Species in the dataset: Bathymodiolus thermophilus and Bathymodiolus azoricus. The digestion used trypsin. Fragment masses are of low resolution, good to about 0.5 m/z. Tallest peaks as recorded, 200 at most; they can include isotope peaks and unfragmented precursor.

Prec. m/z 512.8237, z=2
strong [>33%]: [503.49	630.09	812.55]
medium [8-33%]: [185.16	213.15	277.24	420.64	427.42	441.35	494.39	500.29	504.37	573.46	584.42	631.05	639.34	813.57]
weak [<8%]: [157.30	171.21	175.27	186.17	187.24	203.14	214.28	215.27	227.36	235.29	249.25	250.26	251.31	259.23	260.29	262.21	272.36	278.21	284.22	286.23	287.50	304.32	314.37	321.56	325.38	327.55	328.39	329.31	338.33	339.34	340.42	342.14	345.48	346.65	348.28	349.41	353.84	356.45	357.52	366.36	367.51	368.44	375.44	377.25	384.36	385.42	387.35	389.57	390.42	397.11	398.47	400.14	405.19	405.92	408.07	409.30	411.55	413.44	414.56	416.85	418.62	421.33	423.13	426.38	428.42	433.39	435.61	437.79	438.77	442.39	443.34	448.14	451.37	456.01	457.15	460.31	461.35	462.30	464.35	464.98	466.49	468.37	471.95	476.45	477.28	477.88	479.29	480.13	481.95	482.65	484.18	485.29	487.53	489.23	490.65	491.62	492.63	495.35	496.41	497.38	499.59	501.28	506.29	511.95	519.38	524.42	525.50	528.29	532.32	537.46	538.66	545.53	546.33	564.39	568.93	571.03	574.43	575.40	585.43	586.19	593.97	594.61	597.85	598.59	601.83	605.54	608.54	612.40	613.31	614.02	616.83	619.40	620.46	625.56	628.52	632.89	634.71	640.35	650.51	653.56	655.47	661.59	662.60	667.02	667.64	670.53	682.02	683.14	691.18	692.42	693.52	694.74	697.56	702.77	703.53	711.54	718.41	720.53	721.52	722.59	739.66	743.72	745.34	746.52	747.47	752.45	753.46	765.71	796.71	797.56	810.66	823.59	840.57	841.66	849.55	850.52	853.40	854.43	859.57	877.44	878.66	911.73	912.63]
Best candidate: IVDLPVQIK (strong)
Calculated mass: 1023.6328 Da; Precursor error: +0.0 ppm; Matched intensity: 34%; Bond coverage: 5 of 8; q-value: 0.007; Precursor neutral mass: 1023.633 Da; Order not fixed by the main ion series: I1-V2, P5-Q7
Fragment ions: 185.16 (a2) | 213.15 (b2) | 260.29 (y2) | 328.39 (b3) | 441.35 (b4) | 442.39 (b4+i) | 503.49 (p-18^2) | 584.42 (y5) | 585.43 (y5+i) | 697.56 (y6) | 812.55 (y7) | 813.57 (y7+i) | 878.66 (b8)